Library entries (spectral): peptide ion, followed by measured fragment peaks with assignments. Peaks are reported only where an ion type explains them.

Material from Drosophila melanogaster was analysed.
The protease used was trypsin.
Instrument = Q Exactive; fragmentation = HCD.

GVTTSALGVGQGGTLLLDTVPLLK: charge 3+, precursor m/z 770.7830
101.071	11	immonium Q
129.102	47	a(2)
130.086	13	y(1)-NH3
147.113	12	y(1)
157.097	19	b(2)
187.144	13	y(3)^2
216.098	5	internal-GGT
240.135	8	b(3)-H2O
243.108	7	internal-GQG
258.145	10	b(3)
260.197	24	y(2)
324.228	14	internal-PLL
329.183	7	internal-SALG
341.181	8	b(4)-H2O
470.334	100	y(4)
499.249	5	b(6)-H2O
517.263	5	b(6)
569.398	8	y(5)
612.331	10	b(7)-H2O
630.341	10	b(7)
669.351	5	b(8)-H2O
670.452	15	y(6)
687.367	5	b(8)
785.476	38	y(7)
898.561	37	y(8)
1011.643	20	y(9)
1124.721	5	y(10)
Estimated probability: 99%

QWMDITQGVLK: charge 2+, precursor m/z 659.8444
101.071	29	a(1)
104.053	94	immonium M
129.102	84	y(1)-H2O
130.087	52	y(1)-NH3
147.113	89	y(1)
159.092	58	immonium W
186.087	9	internal-QG
187.144	9	internal-IT-CO
197.129	18	internal-IT-H2O
215.139	42	internal-IT
230.114	21	internal-TQ
242.187	16	y(2)-H2O
247.075	41	internal-MD
260.197	93	y(2)
285.155	10	internal-QGV
287.152	76	a(2)
297.135	58	b(2)-H2O
298.118	46	b(2)-NH3
315.143	23	b(2)
359.264	14	y(3)
386.205	22	internal-TQGV
416.286	58	y(4)
428.175	12	b(3)-H2O
429.158	28	b(3)-NH3
446.187	9	b(3)
527.317	14	y(5)-NH3
543.201	38	b(4)-H2O
544.189	28	b(4)-NH3
544.348	24	y(5)
645.392	100	y(6)
650.841	65	p-H2O^2
656.284	19	b(5)-H2O
758.476	54	y(7)
873.503	99	y(8)
942.417	46	b(8)-H2O
1004.543	86	y(9)
1041.488	29	b(9)-H2O
1154.556	12	b(10)-H2O
Estimated probability: 99%

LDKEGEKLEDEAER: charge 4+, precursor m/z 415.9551
102.055	52	immonium E
112.087	11	immonium R-NH3
158.092	14	y(1)-NH3
175.119	100	y(1)
201.123	19	a(2)
229.116	6	b(2)
286.151	14	y(2)-H2O
287.133	8	y(2)-NH3
304.161	52	y(2)
315.166	5	internal-KEG
355.162	10	internal-DKE-H2O
373.172	9	internal-DKE
375.198	69	y(3)
428.248	5	internal-GEKL
444.208	6	internal-KEGE
478.239	5	y(12)^3
486.229	42	y(4)-H2O
495.249	6	y(8)^2
504.240	33	y(4)
543.280	6	b(5)
619.267	26	y(5)
643.795	18	y(11)-H2O^2
652.800	11	y(11)^2
672.320	8	b(6)
730.297	12	y(6)-H2O
748.308	33	y(6)
861.393	23	y(7)
Estimated probability: 99%

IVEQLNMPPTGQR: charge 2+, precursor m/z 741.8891
101.071	7	immonium Q
102.055	6	immonium E
175.119	11	y(1)
185.165	30	a(2)
201.123	3	internal-VE-CO
213.160	22	b(2)
228.133	5	internal-LN
229.118	4	internal-VE
240.097	15	internal-EQ-H2O
242.149	6	internal-QL
246.091	3	internal-NM
258.108	14	internal-EQ
328.182	2	y(6)^2
339.166	8	internal-VEQ-H2O
342.201	6	b(3)
353.182	7	internal-PPTG
356.193	7	internal-QLN
357.176	10	internal-VEQ
360.200	5	y(3)
371.191	4	internal-EQL
470.263	7	b(4)
485.232	3	internal-EQLN
558.301	12	y(5)
562.285	3	y(10)-H2O^2
637.340	3	y(6)-H2O
638.327	10	y(6)-NH3
655.352	100	y(6)
697.379	3	b(6)
786.393	22	y(7)
883.412	5	y(8)-NH3
900.435	42	y(8)
1013.520	22	y(9)
1124.535	3	y(10)-NH3
1141.571	8	y(10)
1252.593	3	y(11)-H2O
1253.596	4	y(11)-NH3
1270.615	14	y(11)
Estimated probability: 99%